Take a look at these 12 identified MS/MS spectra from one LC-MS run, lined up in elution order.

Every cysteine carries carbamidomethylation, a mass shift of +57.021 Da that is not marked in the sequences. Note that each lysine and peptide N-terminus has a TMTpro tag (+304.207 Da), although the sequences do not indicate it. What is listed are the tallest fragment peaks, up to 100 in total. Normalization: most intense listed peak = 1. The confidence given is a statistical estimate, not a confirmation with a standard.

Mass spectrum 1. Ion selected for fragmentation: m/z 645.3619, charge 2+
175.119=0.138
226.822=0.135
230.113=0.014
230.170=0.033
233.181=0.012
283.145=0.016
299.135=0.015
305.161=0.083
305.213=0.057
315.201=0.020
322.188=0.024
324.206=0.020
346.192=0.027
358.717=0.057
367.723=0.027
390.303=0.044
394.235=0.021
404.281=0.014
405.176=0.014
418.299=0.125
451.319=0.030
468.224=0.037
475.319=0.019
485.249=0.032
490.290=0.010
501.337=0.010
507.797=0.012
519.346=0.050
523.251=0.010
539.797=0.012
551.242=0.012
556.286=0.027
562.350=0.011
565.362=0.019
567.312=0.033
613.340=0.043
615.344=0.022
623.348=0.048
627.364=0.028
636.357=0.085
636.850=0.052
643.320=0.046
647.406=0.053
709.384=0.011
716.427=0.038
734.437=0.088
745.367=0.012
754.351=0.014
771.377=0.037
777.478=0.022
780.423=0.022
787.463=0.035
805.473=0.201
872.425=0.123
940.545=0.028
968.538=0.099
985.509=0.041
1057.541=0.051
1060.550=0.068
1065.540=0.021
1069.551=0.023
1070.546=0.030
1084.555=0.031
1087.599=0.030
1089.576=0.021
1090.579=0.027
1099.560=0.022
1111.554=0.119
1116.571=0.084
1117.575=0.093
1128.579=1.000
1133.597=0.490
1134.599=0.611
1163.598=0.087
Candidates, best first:
  LTQSAYFR [high]
Modified residues: only the fixed ones | Chemical formula: C53[13C]7H93N13[15N]2O16 | Calculated mass: 1288.7100 Da
Annotated peaks: y1 at 175.119, y2-NH3 at 305.161, intact tag at 305.213, y2 at 322.188, a1 at 390.303, b1 at 418.299, y3-NH3 at 468.224, y3 at 485.249, b2-H2O at 501.337, b2 at 519.346, y4 at 556.286, parent-H2O^2+ at 636.357, parent-NH3^2+ at 636.850, y5 at 643.320, b3 at 647.406, b4-H2O at 716.427, b4 at 734.437, y6-NH3 at 754.351, y6 at 771.377, a5 at 777.478, b5-H2O at 787.463, b5 at 805.473, y7 at 872.425, a6 at 940.545, b6 at 968.538

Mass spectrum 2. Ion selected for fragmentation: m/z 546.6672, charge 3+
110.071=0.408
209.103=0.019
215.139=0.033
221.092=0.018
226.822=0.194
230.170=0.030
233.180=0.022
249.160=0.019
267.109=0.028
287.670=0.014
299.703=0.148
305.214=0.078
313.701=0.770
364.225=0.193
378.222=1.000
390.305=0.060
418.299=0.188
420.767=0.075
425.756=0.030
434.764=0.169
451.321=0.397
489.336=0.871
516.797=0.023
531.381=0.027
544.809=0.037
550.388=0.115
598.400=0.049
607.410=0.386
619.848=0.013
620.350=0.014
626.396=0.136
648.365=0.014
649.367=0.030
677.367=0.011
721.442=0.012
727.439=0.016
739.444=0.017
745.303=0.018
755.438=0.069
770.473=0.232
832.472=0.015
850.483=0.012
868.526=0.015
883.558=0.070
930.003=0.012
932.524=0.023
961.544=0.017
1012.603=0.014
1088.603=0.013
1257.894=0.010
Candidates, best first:
  IAHELYGVK [high]
Modified residues: only the fixed ones | Chemical formula: C64[13C]14H126N14[15N]4O19 | Calculated mass: 1636.9798 Da
Annotated peaks: imm(H) at 110.071, internal AH at 209.103, internal YG at 221.092, internal HE at 267.109, intact tag at 305.214, b3^2+ at 313.701, b4^2+ at 378.222, a1 at 390.305, b1 at 418.299, b5-H2O^2+ at 425.756, b5^2+ at 434.764, y1 at 451.321, b2 at 489.336, b7^2+ at 544.809, y2 at 550.388, a3 at 598.400, y3 at 607.410, b3 at 626.396, a4 at 727.439, b4 at 755.438, y4 at 770.473, b5 at 868.526, y5 at 883.558, y6 at 1012.603, b7 at 1088.603

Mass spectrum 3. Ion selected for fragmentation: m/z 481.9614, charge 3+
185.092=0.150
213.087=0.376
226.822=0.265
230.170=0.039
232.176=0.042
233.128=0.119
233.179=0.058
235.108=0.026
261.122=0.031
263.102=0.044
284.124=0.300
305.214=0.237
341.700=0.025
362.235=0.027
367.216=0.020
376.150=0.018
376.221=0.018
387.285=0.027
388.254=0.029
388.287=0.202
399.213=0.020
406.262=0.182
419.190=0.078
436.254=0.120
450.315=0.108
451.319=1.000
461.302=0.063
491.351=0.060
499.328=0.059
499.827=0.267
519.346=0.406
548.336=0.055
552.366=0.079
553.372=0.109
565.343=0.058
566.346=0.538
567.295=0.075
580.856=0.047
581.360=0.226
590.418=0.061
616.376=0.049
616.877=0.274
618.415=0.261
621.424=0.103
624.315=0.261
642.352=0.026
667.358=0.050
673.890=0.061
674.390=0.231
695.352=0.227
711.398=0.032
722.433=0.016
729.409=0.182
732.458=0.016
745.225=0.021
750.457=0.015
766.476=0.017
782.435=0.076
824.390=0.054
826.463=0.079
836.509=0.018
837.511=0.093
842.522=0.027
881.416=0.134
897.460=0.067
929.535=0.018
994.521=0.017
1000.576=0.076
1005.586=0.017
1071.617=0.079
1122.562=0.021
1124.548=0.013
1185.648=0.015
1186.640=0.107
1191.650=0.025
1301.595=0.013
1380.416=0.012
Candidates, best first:
  TLVPYDK [high]
Modified residues: only the fixed ones | Chemical formula: C55[13C]14H112N10[15N]4O18 | Calculated mass: 1442.8630 Da
Annotated peaks: intact tag at 305.214, internal PYD at 376.150, b1 at 406.262, y1 at 451.319, a2 at 491.351, b2 at 519.346, y2-H2O at 548.336, y2 at 566.346, a3 at 590.418, b3 at 618.415, y3-H2O at 711.398, parent^2+ at 722.433, y3 at 729.409, y4 at 826.463
Probable co-eluting peptide: MMGAEGLK/3 at m/z 482.28, with b2 at 567.295, y3 at 621.424, b3 at 624.315, b4 at 695.352, b6 at 881.416

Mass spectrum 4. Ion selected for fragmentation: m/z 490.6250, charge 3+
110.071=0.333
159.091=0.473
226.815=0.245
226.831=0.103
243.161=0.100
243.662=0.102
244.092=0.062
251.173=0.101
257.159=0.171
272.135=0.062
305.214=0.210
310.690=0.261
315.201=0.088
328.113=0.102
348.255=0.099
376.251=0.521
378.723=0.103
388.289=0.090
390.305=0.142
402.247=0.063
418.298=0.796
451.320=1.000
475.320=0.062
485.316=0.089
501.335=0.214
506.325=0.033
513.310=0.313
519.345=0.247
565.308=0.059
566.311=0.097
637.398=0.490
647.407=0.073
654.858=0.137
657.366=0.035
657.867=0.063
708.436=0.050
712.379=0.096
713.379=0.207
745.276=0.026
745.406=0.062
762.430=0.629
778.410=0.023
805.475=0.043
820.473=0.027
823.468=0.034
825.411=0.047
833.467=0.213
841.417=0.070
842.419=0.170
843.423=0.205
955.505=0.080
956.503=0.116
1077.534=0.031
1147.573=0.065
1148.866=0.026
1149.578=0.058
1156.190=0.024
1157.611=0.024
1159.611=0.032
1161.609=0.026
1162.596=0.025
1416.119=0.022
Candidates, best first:
  ITQDAWK [high]
Modified residues: only the fixed ones | Chemical formula: C55[13C]14H110N12[15N]4O18 | Calculated mass: 1468.8535 Da
Annotated peaks: imm(W) at 159.091, internal QD at 244.092, intact tag at 305.214, y2-NH3^2+ at 310.690, a1 at 390.305, b1 at 418.298, y1 at 451.320, b2-H2O at 501.335, b2 at 519.345, y2 at 637.398, b3 at 647.407, y3 at 708.436, b4-NH3 at 745.406, b4 at 762.430, a5 at 805.475, y4 at 823.468, b5 at 833.467
Probable co-eluting peptide: AHLEFYLNR/3 at m/z 489.61, with y3 at 402.247, b2 at 513.310, y4 at 565.308, y5 at 712.379, y6 at 841.417

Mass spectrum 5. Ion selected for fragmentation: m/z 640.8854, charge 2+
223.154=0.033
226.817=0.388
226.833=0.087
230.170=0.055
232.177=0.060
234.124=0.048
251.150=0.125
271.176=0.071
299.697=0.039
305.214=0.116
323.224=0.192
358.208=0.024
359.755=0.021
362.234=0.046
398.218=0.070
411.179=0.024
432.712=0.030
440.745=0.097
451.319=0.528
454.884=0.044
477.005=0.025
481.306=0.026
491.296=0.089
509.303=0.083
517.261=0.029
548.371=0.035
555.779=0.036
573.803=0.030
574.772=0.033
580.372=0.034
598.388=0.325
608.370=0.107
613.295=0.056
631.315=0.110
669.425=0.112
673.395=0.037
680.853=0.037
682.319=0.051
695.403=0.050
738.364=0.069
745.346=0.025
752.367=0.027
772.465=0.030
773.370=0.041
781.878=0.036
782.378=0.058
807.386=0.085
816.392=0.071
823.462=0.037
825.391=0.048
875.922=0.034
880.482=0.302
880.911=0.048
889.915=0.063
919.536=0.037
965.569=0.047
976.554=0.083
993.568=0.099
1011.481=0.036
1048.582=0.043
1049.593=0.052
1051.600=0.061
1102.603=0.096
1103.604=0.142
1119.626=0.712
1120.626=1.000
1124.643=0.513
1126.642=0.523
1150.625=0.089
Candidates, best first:
  GFVSQGIIR [fairly high]
Modified residues: only the fixed ones | Chemical formula: C52[13C]7H98N14[15N]2O15 | Calculated mass: 1279.7573 Da
Annotated peaks: y2-NH3 at 271.176, intact tag at 305.214, b1 at 362.234, a2 at 481.306, b2-H2O at 491.296, b2 at 509.303, a3 at 580.372, b3 at 608.370, y6 at 673.395, b4 at 695.403, y7 at 772.465, b5 at 823.462, b6 at 880.482, y8 at 919.536, a7 at 965.569, b7 at 993.568

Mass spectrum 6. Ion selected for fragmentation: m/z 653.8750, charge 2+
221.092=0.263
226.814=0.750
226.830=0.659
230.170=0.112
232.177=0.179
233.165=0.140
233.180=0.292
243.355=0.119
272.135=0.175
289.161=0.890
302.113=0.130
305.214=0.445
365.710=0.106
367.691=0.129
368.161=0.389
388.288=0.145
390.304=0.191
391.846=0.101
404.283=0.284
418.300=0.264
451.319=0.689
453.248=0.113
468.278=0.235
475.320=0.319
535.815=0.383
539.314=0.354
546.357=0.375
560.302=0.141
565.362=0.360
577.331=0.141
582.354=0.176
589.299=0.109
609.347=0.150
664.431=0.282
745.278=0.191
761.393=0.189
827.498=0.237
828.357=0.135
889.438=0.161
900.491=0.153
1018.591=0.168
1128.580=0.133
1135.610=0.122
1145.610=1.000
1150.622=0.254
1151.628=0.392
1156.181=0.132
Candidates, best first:
  IQPLFDNR [fairly high]
Modified residues: only the fixed ones | Chemical formula: C53[13C]7H96N14[15N]2O16 | Calculated mass: 1305.7366 Da
Annotated peaks: y2-NH3 at 272.135, y2 at 289.161, intact tag at 305.214, a1 at 390.304, b1 at 418.300, b2 at 546.357, y6 at 761.393, b6 at 1018.591

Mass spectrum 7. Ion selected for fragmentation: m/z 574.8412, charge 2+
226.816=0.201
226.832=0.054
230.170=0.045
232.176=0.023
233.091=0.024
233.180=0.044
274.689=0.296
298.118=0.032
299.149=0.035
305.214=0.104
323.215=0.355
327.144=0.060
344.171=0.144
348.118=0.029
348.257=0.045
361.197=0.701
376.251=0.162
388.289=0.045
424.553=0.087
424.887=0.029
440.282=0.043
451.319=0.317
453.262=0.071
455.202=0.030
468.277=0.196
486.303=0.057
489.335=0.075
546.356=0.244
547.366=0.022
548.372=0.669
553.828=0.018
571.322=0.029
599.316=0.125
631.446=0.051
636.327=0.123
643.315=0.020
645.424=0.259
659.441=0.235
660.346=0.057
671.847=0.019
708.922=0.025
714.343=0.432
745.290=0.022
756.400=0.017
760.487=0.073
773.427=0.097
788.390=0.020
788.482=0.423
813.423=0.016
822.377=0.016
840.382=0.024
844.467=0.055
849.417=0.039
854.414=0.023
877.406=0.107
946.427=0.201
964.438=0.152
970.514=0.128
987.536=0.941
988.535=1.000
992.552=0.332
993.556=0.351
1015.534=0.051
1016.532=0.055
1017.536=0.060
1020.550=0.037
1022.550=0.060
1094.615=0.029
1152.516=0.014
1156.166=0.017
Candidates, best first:
  ALGLEWR [fairly high]
Modified residues: only the fixed ones | Chemical formula: C47[13C]7H86N12[15N]2O13 | Calculated mass: 1147.6674 Da
Annotated peaks: intact tag at 305.214, y2-NH3 at 344.171, a1 at 348.257, y2 at 361.197, b1 at 376.251, b2 at 489.335, b3 at 546.356, a4 at 631.446, y5-NH3 at 643.315, b4 at 659.441, y5 at 660.346, y6-NH3 at 756.400, a5 at 760.487, y6 at 773.427, b5 at 788.482
Probable co-eluting peptide: YMDYSLPPK/3 at m/z 574.65, with y1 at 451.319, y2 at 548.372, b2 at 599.316, y3 at 645.424, b3 at 714.343, b4 at 877.406, b5 at 964.438

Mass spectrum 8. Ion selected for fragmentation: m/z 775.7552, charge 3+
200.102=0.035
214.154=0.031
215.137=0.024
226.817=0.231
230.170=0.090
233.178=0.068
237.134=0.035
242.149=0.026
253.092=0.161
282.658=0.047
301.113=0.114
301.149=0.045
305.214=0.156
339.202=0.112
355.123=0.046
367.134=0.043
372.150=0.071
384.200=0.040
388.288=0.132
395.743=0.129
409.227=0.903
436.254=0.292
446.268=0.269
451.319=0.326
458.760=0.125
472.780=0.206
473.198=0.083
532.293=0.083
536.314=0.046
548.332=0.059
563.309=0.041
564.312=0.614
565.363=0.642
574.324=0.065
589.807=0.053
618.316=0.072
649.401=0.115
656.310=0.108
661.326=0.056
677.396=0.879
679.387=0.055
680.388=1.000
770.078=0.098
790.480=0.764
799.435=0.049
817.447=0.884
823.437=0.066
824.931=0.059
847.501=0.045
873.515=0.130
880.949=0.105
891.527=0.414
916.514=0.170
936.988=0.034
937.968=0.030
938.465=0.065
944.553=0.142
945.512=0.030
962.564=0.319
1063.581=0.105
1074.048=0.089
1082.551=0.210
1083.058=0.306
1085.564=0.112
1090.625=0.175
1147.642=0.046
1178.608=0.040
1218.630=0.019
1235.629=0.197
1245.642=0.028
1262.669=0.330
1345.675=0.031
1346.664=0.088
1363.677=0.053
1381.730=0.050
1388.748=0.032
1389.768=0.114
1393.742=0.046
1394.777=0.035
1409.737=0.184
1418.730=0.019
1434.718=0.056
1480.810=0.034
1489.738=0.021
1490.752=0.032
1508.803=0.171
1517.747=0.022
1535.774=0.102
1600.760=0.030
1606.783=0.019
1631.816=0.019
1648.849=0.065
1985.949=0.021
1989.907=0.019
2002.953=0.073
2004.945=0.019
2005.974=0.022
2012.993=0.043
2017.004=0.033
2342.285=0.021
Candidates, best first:
  MQILTAQGDFVHDNK [high]
Modified residues: only the fixed ones | Chemical formula: C90[13C]14H167N23[15N]4O30S | Calculated mass: 2324.2444 Da
Annotated peaks: internal AQ at 200.102, internal QI-CO at 214.154, internal LT at 215.137, internal VH at 237.134, internal QI at 242.149, internal HD at 253.092, internal QGD at 301.113, internal TAQ at 301.149, intact tag at 305.214, internal HDN at 367.134, internal AQGD at 372.150, internal FVH at 384.200, y4^2+ at 409.227, b1 at 436.254, y1 at 451.319, y5^2+ at 458.760, y6^2+ at 532.293, a2 at 536.314, y2-NH3 at 548.332, b2 at 564.312, y2 at 565.363, y7^2+ at 589.807, y8^2+ at 618.316, a3 at 649.401, b3 at 677.396, y3 at 680.388, parent-NH3^3+ at 770.078, b4 at 790.480, y4-H2O at 799.435, y4 at 817.447, b12^2+ at 823.437, y12^2+ at 824.931, b5-H2O at 873.515, b13^2+ at 880.949, b5 at 891.527, y5 at 916.514, y14-NH3^2+ at 936.988, b14^2+ at 937.968, b14^2+ isotope at 938.465, b6-H2O at 944.553, b6 at 962.564, y6 at 1063.581, b7 at 1090.625, b8 at 1147.642, y7 at 1178.608, y8 at 1235.629, b9-NH3 at 1245.642, b9 at 1262.669, y9-H2O at 1345.675, y9-NH3 at 1346.664, y9 at 1363.677, b10 at 1409.737, y10 at 1434.718, a11 at 1480.810, b11 at 1508.803, y11 at 1535.774, y12-NH3 at 1631.816, y12 at 1648.849

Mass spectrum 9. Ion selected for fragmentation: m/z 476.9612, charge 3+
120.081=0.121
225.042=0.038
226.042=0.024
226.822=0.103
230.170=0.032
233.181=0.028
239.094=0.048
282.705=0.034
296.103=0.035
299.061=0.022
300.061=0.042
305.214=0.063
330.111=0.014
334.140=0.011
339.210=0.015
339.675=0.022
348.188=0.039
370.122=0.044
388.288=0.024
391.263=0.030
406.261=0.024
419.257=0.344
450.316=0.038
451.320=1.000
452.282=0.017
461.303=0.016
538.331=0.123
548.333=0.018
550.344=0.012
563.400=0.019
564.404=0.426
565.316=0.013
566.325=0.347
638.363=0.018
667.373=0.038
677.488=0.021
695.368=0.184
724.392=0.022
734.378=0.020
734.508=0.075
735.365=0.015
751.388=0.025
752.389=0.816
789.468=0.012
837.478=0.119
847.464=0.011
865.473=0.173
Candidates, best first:
  NFEGLIK [high]
Modified residues: only the fixed ones | Chemical formula: C54[13C]14H111N11[15N]4O17 | Calculated mass: 1427.8633 Da
Annotated peaks: imm(F) at 120.081, y2^2+ at 282.705, intact tag at 305.214, internal FEG at 334.140, a1 at 391.263, b1 at 419.257, y1 at 451.320, a2 at 538.331, y2 at 564.404, b2 at 566.325, a3 at 667.373, y3 at 677.488, b3 at 695.368, a4 at 724.392, b4-H2O at 734.378, y4 at 734.508, b4-NH3 at 735.365, b4 at 752.389, a5 at 837.478, b5-H2O at 847.464, b5 at 865.473

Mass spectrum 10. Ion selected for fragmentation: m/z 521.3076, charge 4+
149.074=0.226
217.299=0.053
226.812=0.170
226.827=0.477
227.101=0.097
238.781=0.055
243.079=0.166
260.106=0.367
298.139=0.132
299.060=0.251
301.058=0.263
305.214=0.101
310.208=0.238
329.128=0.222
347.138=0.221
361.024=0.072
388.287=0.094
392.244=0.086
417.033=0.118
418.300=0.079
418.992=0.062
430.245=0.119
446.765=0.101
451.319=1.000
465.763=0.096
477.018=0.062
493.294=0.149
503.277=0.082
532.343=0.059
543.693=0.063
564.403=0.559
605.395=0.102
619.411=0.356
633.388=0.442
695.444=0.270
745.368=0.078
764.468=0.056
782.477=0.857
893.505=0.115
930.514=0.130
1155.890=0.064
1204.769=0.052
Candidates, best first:
  ASGLPEAYVASLPAK [fairly high]
Modified residues: only the fixed ones | Chemical formula: C83[13C]14H158N18[15N]4O27 | Calculated mass: 2081.2018 Da
Annotated peaks: internal PEA at 298.139, intact tag at 305.214, y3^2+ at 310.208, y1 at 451.319, a4 at 605.395, y3 at 619.411, b4 at 633.388, b7 at 930.514

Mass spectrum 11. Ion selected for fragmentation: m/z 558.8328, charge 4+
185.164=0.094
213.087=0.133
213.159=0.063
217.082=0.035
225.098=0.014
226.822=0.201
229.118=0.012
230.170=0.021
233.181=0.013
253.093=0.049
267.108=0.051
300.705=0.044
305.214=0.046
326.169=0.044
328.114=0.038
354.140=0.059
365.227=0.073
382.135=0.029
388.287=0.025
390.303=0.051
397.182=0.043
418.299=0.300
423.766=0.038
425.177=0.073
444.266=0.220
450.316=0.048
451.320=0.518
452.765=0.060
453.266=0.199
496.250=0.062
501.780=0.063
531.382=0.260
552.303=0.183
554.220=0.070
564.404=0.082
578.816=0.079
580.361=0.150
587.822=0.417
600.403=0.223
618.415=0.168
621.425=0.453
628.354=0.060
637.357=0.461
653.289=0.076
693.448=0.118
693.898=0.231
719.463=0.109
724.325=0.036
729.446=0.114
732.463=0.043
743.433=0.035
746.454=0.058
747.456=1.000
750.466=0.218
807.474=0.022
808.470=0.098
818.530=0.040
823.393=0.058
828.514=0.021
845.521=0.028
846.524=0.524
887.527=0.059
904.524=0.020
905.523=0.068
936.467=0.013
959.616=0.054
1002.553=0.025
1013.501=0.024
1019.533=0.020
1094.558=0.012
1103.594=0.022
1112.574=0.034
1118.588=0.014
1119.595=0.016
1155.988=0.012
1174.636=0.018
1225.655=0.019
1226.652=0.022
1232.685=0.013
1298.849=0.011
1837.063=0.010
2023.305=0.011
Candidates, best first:
  LLSEVIVATDHEGIK [high]
Modified residues: only the fixed ones | Chemical formula: C88[13C]14H172N20[15N]4O30 | Calculated mass: 2231.3022 Da
Annotated peaks: internal VI-CO at 185.164, internal VI at 213.159, internal SE at 217.082, internal DH-CO at 225.098, internal EV at 229.118, internal DH at 253.093, internal HE at 267.108, intact tag at 305.214, internal TDH at 354.140, internal DHE at 382.135, a1 at 390.303, b1 at 418.299, internal ATDH at 425.177, y5^2+ at 444.266, y1 at 451.320, y6^2+ at 501.780, b2 at 531.382, y7^2+ at 552.303, y2 at 564.404, y8-H2O^2+ at 578.816, y8^2+ at 587.822, b3-H2O at 600.403, b3 at 618.415, y3 at 621.425, y9-H2O^2+ at 628.354, y9^2+ at 637.357, y10^2+ at 693.898, a4 at 719.463, b4-H2O at 729.446, y4-H2O at 732.463, y11^2+ at 743.433, b4 at 747.456, y4 at 750.466, a5 at 818.530, b5-H2O at 828.514, b5 at 846.524, y5 at 887.527, b6 at 959.616, y6 at 1002.553, y7 at 1103.594, y8 at 1174.636

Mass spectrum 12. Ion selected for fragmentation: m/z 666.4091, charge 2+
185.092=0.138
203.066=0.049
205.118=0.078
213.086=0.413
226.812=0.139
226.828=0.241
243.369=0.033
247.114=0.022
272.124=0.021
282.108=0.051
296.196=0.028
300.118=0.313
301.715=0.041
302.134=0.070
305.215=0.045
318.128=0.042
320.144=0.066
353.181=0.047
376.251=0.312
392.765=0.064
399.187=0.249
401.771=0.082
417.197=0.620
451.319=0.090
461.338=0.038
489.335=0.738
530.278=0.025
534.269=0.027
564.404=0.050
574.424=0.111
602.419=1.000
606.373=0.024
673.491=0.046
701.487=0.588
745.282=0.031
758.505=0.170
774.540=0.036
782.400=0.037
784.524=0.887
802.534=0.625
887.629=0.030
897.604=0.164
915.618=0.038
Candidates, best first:
  ALIVTIPDSV [high]
Modified residues: only the fixed ones | Chemical formula: C55[13C]7H107N11[15N]2O18 | Calculated mass: 1330.8033 Da
Annotated peaks: internal PD-CO at 185.092, internal DS at 203.066, y2 at 205.118, internal PD at 213.086, internal PDS-H2O at 282.108, internal PDS at 300.118, y3-H2O at 302.134, intact tag at 305.215, y3 at 320.144, b1 at 376.251, y4-H2O at 399.187, y4 at 417.197, a2 at 461.338, b2 at 489.335, y5 at 530.278, a3 at 574.424, b3 at 602.419, a4 at 673.491, b4 at 701.487, a5 at 774.540, b5-H2O at 784.524, b5 at 802.534, a6 at 887.629, b6-H2O at 897.604, b6 at 915.618

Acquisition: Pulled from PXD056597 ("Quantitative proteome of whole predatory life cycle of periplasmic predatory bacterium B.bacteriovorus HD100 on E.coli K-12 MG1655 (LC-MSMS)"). The biological source of the sample is Bdellovibrio bacteriovorus HD100. Conditions of this sample: strain: HD100 and K-12 MG1655; material: cell pellet; genotype: wild type; medium: Ca/HEPES buffer. The peptides result from digestion with trypsin. MS/MS acquired on Orbitrap Fusion Lumos.